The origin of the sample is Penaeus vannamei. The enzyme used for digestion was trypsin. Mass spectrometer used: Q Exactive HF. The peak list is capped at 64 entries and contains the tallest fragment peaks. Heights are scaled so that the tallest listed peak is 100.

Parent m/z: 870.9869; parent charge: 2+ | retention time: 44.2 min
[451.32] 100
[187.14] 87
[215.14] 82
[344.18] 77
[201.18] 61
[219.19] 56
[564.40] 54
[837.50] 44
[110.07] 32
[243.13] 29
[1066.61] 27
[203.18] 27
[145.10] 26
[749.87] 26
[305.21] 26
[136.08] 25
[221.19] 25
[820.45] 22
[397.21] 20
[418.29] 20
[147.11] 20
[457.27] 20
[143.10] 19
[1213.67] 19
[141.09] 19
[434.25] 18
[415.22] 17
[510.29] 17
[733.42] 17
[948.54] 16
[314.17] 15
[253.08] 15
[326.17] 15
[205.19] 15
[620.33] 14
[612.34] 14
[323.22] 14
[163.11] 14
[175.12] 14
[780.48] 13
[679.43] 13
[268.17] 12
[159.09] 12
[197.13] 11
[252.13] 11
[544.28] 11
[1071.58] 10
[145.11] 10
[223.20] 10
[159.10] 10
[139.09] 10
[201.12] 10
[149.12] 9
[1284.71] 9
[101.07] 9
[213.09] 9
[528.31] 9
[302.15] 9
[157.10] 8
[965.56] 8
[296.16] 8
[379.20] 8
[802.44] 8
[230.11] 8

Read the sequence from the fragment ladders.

Precursor (2+) at m/z 870.9869: neutral mass 1739.959 Da.

y series, C-terminal end first, starting from the mass of water plus a proton (19.018):
y1 451.32: +432.30 = K(+304.21)
y2 564.40: +113.08 = L/I
y3 679.43: +115.03 = D
y4 780.48: +101.05 = T
y5 837.50: +57.02 = G
y6 965.56: +128.06 = Q
y7 1066.61: +101.05 = T
y8 1213.67: +147.06 = F
y9 1284.71: +71.04 = A
Delta mass, final y ion to intact peptide (MH+): 456.26 = an unresolved gap

b ladder, read from the N-terminal end, beginning with a proton (1.007):
b2 215.14: +214.13 = perhaps L/I + T (order unknown)
b3 344.18: +129.04 = E
b4 457.27: +113.09 = L/I
b5 528.31: +71.04 = A

Putting the steps together: [gap 214.13]ELAFTQGTDLK(itraq8). This is not a full sequence. L = Leu or Ile.

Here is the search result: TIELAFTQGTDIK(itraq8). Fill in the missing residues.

214.13 Da is TI, whose residues add up to 214.132.
Its calculated mass is 1739.961 Da, and the precursor gives 1739.959.

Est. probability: 99%
Annotated peaks: 451.32 (y1), 564.40 (y2), 679.43 (y3), 780.48 (y4), 837.50 (y5), 965.56 (y6), 1066.61 (y7), 1213.67 (y8), 1284.71 (y9), 215.14 (b2), 344.18 (b3), 457.27 (b4), 528.31 (b5), 948.54 (y6-NH3), 197.13 (b2-H2O), 326.17 (b3-H2O), 510.29 (b5-H2O), 187.14 (a2), 230.11 (int TQ), 243.13 (int IE), 296.16 (int ELA-H2O), 314.17 (int ELA), 101.07 (immonium Q)